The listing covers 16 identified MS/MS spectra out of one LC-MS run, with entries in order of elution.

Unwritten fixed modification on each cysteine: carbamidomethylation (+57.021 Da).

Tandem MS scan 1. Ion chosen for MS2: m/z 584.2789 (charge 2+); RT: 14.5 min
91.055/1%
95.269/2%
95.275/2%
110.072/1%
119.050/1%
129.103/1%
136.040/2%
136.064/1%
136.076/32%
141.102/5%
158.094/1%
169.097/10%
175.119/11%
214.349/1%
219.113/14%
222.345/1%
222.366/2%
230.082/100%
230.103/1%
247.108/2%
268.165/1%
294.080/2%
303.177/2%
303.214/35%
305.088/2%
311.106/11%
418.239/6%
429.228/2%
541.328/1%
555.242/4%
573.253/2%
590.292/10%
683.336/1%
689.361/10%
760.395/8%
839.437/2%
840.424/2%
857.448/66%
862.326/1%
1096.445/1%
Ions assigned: 136.08 [imm. Y]; 141.10 [internal PA-CO]; 158.09 [y1-NH3]; 169.10 [internal PA]; 175.12 [y1]; 247.11 [b2-CH4SO]; 268.17 [internal PAV]; 303.21 [y2]; 311.11 [b2]; 418.24 [y3]; 429.23 [y8^2+]; 555.24 [internal PAVGDD]; 590.29 [y5]; 689.36 [y6]; 760.40 [y7]; 839.44 [y8-H2O]; 840.42 [y8-NH3]; 857.45 [y8]
First choice: YM[Oxidation]PAVGDDKR (near certain, 99%)
Calculated mass: 1166.5390 Da

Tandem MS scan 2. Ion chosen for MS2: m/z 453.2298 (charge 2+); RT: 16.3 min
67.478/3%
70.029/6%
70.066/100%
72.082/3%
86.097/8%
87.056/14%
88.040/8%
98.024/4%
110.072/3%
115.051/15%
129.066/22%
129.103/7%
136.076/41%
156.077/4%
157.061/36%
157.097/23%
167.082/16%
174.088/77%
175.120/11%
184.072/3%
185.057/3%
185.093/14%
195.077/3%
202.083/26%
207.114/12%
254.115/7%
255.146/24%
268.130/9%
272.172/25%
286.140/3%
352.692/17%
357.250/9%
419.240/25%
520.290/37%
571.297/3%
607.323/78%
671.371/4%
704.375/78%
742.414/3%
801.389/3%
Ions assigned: 70.07 [imm. P]; 87.06 [a1]; 157.10 [internal SP-CO]; 167.08 [internal SP-H2O]; 174.09 [a2]; 175.12 [y1]; 184.07 [b2-H2O]; 185.06 [b2-NH3]; 185.09 [internal SP]; 202.08 [b2]; 255.15 [y2-NH3]; 268.13 [internal PST-H2O]; 272.17 [y2]; 286.14 [internal PST]; 352.69 [y6^2+]; 419.24 [y3]; 520.29 [y4]; 607.32 [y5]; 704.38 [y6]
First choice: NSPSTFPR (near certain, 99%)
Calculated mass: 904.4403 Da

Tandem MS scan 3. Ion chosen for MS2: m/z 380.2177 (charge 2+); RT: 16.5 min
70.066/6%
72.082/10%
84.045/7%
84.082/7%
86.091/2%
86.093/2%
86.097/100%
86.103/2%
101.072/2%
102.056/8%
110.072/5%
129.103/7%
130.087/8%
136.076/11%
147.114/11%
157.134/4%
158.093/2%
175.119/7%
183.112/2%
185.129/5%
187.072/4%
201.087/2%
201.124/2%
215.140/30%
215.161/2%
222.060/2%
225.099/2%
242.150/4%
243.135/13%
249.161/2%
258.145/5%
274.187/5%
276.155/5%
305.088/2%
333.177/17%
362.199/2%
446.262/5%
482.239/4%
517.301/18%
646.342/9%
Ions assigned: 84.05 [imm. E-H2O]; 84.08 [imm. K-NH3]; 86.10 [imm. L/I]; 102.06 [imm. E]; 129.10 [y1-H2O]; 130.09 [y1-NH3]; 147.11 [y1]; 157.13 [internal AL-CO]; 185.13 [internal AL]; 187.07 [internal GE]; 201.09 [internal EA]; 215.14 [a2]; 242.15 [internal ALG]; 243.14 [b2]; 258.15 [y2-H2O]; 276.16 [y2]; 333.18 [y3]; 446.26 [y4]; 517.30 [y5]; 646.34 [y6]
First choice: LEALGEK (near certain, 99%)
Calculated mass: 758.4174 Da

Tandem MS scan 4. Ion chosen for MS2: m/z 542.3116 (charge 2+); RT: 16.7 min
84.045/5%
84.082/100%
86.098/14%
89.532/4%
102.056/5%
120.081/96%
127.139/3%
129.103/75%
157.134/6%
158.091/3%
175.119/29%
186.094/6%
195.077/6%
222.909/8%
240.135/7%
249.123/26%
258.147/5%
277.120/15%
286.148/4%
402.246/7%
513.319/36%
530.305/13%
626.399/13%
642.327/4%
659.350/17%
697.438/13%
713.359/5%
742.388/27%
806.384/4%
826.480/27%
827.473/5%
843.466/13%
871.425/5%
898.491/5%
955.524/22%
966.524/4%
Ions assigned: 84.05 [imm. E-H2O]; 84.08 [imm. K-NH3]; 86.10 [imm. L/I]; 102.06 [imm. E]; 240.14 [b2-H2O]; 258.15 [b2]; 513.32 [y4]; 626.40 [y5]; 697.44 [y6]; 826.48 [y7]; 955.52 [y8]
First choice: KEEALPIRQ (near certain, 99%)
Calculated mass: 1082.6084 Da
Looks chimeric with: FEM[Oxidation]EQNLR (2+, m/z 541.75): 175.12 [y1]; 277.12 [b2]; 402.25 [y3]; 530.31 [y4]; 659.35 [y5]; 806.38 [y6]

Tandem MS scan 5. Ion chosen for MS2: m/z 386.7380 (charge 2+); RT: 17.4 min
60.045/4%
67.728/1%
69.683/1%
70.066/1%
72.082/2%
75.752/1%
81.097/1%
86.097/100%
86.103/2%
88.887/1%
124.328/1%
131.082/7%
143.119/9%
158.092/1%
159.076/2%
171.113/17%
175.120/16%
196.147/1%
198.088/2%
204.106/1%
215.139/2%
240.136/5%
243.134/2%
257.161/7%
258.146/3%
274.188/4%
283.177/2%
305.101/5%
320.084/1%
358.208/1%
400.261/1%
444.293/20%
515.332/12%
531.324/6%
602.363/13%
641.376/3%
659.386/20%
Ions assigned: 60.05 [imm. S]; 72.08 [imm. V]; 86.10 [imm. L/I]; 131.08 [internal SA-CO]; 143.12 [a2]; 158.09 [y1-NH3]; 159.08 [internal SA]; 171.11 [b2]; 175.12 [y1]; 240.14 [b3-H2O]; 257.16 [y2-NH3]; 258.15 [b3]; 274.19 [y2]; 444.29 [y4]; 515.33 [y5]; 602.36 [y6]; 641.38 [y7-H2O]; 659.39 [y7]
First choice: LGSAGIVR (near certain, 99%)
Calculated mass: 771.4603 Da

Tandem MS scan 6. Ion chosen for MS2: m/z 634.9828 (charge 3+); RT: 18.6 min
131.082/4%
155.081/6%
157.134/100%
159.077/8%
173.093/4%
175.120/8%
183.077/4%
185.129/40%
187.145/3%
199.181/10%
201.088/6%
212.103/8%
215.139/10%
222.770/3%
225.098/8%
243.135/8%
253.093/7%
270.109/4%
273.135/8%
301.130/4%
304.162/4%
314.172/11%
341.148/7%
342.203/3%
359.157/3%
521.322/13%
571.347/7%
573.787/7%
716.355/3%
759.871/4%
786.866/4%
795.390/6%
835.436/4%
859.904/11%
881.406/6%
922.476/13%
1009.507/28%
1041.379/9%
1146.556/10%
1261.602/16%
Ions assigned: 131.08 [internal AS-CO]; 157.13 [a2]; 159.08 [internal AS]; 173.09 [internal EA-CO]; 183.08 [internal EA-H2O]; 185.13 [b2]; 201.09 [internal EA]; 215.14 [internal LE-CO]; 225.10 [internal HS]; 243.14 [internal LE]; 253.09 [internal DH]; 314.17 [b3]; 359.16 [internal EASA]; 521.32 [y4]; 573.79 [y10^2+]; 716.36 [y13^2+]; 759.87 [y14^2+]; 795.39 [y15^2+]; 859.90 [y16^2+]; 922.48 [y8]; 1009.51 [y9]; 1261.60 [y11]
First choice: ALEASAVDHSSNAEAFRK (near certain, 99%)
Calculated mass: 1901.9232 Da

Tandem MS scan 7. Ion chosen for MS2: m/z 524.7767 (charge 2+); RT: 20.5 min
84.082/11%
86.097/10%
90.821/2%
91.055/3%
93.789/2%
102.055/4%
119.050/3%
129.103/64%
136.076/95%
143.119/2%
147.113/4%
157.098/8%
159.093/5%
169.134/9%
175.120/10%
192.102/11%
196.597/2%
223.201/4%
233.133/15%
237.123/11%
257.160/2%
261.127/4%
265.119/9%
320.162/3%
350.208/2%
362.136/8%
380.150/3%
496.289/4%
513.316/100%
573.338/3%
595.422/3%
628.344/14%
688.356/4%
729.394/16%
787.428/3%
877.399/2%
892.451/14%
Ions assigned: 129.10 [a2]; 136.08 [imm. Y]; 157.10 [b2]; 175.12 [y1]; 237.12 [internal YT-CO]; 257.16 [y5^2+]; 265.12 [internal YT]; 320.16 [b3]; 496.29 [y5-NH3]; 513.32 [y5]; 628.34 [y6]; 729.39 [y7]; 892.45 [y8]
First choice: GVYTDPAAVR (near certain, 99%)
Calculated mass: 1047.5349 Da

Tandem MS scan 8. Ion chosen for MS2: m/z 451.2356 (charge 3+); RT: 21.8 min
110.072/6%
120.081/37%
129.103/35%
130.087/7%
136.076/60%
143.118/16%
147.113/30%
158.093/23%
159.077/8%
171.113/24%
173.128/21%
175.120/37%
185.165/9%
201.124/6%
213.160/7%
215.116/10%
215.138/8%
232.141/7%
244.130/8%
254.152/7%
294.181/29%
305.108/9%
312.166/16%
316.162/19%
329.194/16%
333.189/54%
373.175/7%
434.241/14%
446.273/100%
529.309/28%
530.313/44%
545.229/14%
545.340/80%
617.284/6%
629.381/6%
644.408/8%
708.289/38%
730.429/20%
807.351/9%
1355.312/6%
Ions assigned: 136.08 [imm. Y]; 158.09 [y1-NH3]; 159.08 [internal TG]; 175.12 [y1]; 185.17 [internal VI-CO]; 213.16 [internal VI]; 215.12 [y2-NH3]; 215.14 [internal IT]; 232.14 [y2]; 244.13 [b2]; 316.16 [y3-NH3]; 333.19 [y3]; 373.18 [b3]; 446.27 [y4]; 545.23 [b5]; 545.34 [y5]; 644.41 [y6]; 708.29 [b6]; 807.35 [b7]
First choice: KDEDGYVVITGR (near certain, 99%)
Calculated mass: 1350.6779 Da

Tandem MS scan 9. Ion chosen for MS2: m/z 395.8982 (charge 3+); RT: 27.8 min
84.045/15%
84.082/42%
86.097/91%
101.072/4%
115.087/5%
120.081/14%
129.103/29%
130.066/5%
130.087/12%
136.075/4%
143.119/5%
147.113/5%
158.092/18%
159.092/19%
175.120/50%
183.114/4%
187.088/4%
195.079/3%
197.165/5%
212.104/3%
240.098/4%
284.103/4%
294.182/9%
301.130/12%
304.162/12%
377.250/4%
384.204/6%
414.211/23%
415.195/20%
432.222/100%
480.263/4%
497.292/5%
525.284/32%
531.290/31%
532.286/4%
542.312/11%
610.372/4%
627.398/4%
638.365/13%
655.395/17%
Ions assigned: 84.05 [imm. E-H2O]; 84.08 [imm. K-NH3]; 86.10 [imm. L/I]; 101.07 [imm. Q]; 158.09 [y1-NH3]; 159.09 [imm. W]; 175.12 [y1]; 301.13 [internal WN]; 304.16 [y2]; 414.21 [y3-H2O]; 415.20 [y3-NH3]; 432.22 [y3]; 525.28 [b4-NH3]; 531.29 [y4]; 542.31 [b4]; 627.40 [a5]; 638.37 [b5-NH3]; 655.40 [b5]
First choice: KLWNLVQER (near certain, 99%)
Calculated mass: 1184.6666 Da

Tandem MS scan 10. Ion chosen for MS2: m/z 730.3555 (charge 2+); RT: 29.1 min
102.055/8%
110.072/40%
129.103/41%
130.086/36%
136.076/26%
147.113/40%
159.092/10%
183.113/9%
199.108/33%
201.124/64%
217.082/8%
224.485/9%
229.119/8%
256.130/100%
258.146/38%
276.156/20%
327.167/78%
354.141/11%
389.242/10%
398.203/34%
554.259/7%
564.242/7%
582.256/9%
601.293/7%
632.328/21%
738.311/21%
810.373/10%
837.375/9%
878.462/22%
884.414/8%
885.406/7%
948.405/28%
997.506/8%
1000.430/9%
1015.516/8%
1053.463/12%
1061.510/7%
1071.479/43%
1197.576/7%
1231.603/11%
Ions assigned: 102.06 [a1]; 110.07 [imm. H]; 129.10 [y1-H2O]; 130.09 [y1-NH3]; 147.11 [y1]; 201.12 [a2]; 217.08 [internal TD]; 229.12 [b2]; 258.15 [y2-H2O]; 276.16 [y2]; 354.14 [internal TDH]; 389.24 [y3]; 554.26 [a5]; 564.24 [b5-H2O]; 582.26 [b5]; 632.33 [y5]; 810.37 [b7-H2O]; 878.46 [y7]; 997.51 [y8-H2O]; 1015.52 [y8]; 1053.46 [b9-H2O]; 1071.48 [b9]; 1231.60 [y10]
First choice: EVTDHFVNELEK (near certain, 99%)
Calculated mass: 1458.6991 Da

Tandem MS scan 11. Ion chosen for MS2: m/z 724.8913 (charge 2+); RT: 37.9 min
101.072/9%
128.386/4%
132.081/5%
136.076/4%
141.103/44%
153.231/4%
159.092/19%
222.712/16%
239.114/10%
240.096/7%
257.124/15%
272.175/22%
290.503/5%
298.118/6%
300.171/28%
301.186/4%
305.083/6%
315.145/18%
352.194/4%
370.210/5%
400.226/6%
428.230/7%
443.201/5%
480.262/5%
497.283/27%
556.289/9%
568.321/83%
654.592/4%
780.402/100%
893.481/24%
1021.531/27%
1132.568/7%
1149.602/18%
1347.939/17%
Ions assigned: 101.07 [imm. Q]; 159.09 [imm. W]; 257.12 [internal QQ]; 272.18 [a2]; 300.17 [b2]; 315.15 [internal WQ]; 370.21 [internal QQL]; 400.23 [y4]; 428.23 [b3]; 443.20 [internal WQQ]; 480.26 [y5-NH3]; 497.28 [y5]; 556.29 [b4]; 568.32 [y6]; 780.40 [y8]; 893.48 [y9]; 1132.57 [y11-NH3]; 1149.60 [y11]
First choice: IWQQLPDAPGPAR (near certain, 99%)
Calculated mass: 1447.7572 Da

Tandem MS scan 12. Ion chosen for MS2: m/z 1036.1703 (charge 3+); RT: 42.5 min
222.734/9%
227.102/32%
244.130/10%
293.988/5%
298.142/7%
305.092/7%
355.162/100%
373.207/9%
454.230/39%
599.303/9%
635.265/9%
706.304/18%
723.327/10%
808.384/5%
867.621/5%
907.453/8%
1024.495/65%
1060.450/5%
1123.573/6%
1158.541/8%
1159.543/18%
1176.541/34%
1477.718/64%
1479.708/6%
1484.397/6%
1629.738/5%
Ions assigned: 227.10 [internal PE]; 298.14 [internal PEA]; 355.16 [b3]; 373.21 [y3]; 454.23 [internal PEQV]; 599.30 [y5]; 635.27 [b6-NH3]; 706.30 [b7-NH3]; 723.33 [b7]; 1024.50 [y9]; 1060.45 [b10-NH3]; 1123.57 [y10]; 1158.54 [b11-H2O]; 1159.54 [b11-NH3]; 1176.54 [b11]; 1477.72 [y13]
First choice: QPEPEAAPEQVPEQVPEQVPEQAPEPEK (very likely, 90%)
Calculated mass: 3105.4779 Da

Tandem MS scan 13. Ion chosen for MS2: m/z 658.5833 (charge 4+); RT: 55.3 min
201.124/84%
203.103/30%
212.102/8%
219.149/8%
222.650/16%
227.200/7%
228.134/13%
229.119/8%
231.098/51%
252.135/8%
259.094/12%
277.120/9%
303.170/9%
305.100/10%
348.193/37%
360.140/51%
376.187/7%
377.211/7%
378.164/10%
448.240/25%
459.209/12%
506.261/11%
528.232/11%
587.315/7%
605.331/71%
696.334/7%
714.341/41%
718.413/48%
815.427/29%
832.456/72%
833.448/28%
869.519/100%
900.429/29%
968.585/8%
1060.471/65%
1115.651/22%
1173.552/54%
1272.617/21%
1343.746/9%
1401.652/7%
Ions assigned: 201.12 [internal EV-CO]; 203.10 [internal TE-CO]; 212.10 [internal NP]; 228.13 [internal IN]; 229.12 [internal EV]; 231.10 [internal TE]; 259.09 [internal EE]; 277.12 [internal FE]; 303.17 [b5^2+]; 360.14 [internal TEE]; 376.19 [internal FEV]; 377.21 [y3]; 378.16 [internal TFE]; 448.24 [y4]; 459.21 [internal TEEV]; 506.26 [b4]; 528.23 [internal PATEE]; 587.32 [b5-H2O]; 605.33 [b5]; 696.33 [y6-H2O]; 714.34 [y6]; 718.41 [b6]; 815.43 [b7-NH3]; 832.46 [b7]; 900.43 [y8]; 1060.47 [y9]; 1173.55 [y10]; 1272.62 [y11]; 1401.65 [y12]
First choice: KTFEVINPATEEVICSVHEATEK (near certain, 99%)
Calculated mass: 2630.2898 Da

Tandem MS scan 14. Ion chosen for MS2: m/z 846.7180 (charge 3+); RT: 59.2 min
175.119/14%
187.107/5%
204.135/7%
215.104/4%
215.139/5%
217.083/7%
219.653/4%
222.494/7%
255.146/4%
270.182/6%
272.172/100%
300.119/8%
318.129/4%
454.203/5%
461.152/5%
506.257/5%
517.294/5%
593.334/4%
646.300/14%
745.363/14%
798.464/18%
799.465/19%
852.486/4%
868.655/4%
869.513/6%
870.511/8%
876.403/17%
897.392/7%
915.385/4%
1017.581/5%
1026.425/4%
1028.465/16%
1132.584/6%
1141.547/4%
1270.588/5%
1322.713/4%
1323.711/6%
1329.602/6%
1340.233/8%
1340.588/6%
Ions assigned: 175.12 [y1]; 215.14 [internal LT]; 217.08 [internal SE]; 255.15 [y2-NH3]; 272.17 [y2]; 300.12 [b3-H2O]; 318.13 [b3]; 454.20 [internal PNNQ]; 646.30 [y5]; 745.36 [y6]; 876.40 [y7]; 1329.60 [y11]
First choice: TSELTLQCFEPNNQMVVCDPR (very likely, 90%)
Calculated mass: 2537.1349 Da

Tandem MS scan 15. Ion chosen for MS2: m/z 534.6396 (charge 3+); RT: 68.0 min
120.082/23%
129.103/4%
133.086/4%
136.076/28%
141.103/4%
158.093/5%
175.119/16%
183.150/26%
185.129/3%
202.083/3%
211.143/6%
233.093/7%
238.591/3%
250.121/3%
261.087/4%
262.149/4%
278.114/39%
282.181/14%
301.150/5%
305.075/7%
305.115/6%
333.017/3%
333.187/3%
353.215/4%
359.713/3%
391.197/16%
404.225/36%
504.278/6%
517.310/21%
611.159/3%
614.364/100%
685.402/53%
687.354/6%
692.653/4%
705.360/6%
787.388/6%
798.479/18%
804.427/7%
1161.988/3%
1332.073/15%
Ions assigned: 136.08 [imm. Y]; 158.09 [y1-NH3]; 175.12 [y1]; 183.15 [internal PI-CO]; 185.13 [internal IA]; 202.08 [internal SN]; 211.14 [internal PI]; 250.12 [a2]; 261.09 [b2-NH3]; 262.15 [y2]; 278.11 [b2]; 282.18 [internal IAP]; 301.15 [internal SNV]; 333.19 [y3]; 391.20 [b3]; 404.23 [y4]; 504.28 [b4]; 517.31 [y5]; 614.36 [y6]; 685.40 [y7]; 687.35 [b6-H2O]; 705.36 [b6]; 798.48 [y8]; 804.43 [b7]
First choice: YNILSNVIAPIAASR (near certain, 99%)
Calculated mass: 1600.8937 Da

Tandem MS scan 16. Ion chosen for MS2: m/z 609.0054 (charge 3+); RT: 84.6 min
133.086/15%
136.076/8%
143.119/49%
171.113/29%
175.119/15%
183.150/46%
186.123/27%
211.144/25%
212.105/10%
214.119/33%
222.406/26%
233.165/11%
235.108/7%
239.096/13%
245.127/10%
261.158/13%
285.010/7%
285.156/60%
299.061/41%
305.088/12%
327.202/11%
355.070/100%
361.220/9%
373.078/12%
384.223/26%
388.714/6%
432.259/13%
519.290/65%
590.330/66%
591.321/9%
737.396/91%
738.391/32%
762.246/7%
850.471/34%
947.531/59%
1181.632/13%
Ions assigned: 143.12 [a2]; 171.11 [b2]; 175.12 [y1]; 183.15 [internal PL-CO]; 186.12 [internal VN-CO]; 211.14 [internal PL]; 214.12 [internal VN]; 233.17 [internal LF-CO]; 235.11 [internal FS]; 245.13 [y2-NH3]; 261.16 [internal LF]; 285.16 [b3]; 327.20 [internal NVL]; 361.22 [y3]; 384.22 [b4]; 432.26 [y4]; 519.29 [y5]; 590.33 [y6]; 591.32 [y11^2+]; 737.40 [y7]; 850.47 [y8]; 947.53 [y9]; 1181.63 [y11]
First choice: AVNVLFSFPLFASAVSR (near certain, 99%)
Calculated mass: 1823.9934 Da

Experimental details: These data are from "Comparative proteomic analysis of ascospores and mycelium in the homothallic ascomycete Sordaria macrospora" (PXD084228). The sample was taken from Sordaria macrospora. The study compares the proteomes of wild-type Sordaria macrospora sexual spores (ascospores) and vegetative mycelium to understand spore stress resistance. Three biological replicates per stage were analysed by label-free quantitative LC-MS after gel fractionation of each sample. Mycelium (liquid SWG, 4 days) or ascospores (solid SWG, 9-12 days) ground in liquid nitrogen, lysed; 12% SDS-PAGE lanes cut into 6 slices, in-gel digestion, C18 STAGE tips; nanoLC C18 on Q Exactive HF, data-dependent top-10 HCD. The sample: genotype: wild type; medium: SWG medium. Digested with trypsin. The mass spectrometer used was Q Exactive HF, with HCD as the fragmentation method.